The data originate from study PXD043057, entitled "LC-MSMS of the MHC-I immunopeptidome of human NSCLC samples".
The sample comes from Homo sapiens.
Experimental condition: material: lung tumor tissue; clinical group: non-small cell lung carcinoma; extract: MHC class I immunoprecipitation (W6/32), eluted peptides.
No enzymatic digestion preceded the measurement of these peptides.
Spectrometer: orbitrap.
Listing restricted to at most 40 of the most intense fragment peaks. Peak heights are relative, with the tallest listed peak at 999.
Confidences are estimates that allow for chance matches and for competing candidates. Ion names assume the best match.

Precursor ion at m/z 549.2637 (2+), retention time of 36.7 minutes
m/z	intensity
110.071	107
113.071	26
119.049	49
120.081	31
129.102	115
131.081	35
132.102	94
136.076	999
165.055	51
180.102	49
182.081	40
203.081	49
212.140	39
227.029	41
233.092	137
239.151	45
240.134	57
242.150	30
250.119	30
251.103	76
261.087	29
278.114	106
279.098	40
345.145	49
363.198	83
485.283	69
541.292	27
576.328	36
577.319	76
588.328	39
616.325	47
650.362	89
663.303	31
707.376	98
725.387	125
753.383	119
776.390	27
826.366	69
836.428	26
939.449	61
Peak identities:
182.081 y1+
345.145 y2+
826.366 y6+
939.449 y7+
485.283 b5+
616.325 b6+
753.383 b7+
131.081 a2+
588.328 a6+
725.387 a7+
110.071 imm. H
136.076 imm. Y
Candidate sequences: {"GTLGRMHYY": 0.99}
Molecular formula: C49H72N14O13S | Theoretical neutral mass: 1096.5124 Da | Error: +0.4 ppm | Bond coverage: 6 of 8 | Taxon: Homo sapiens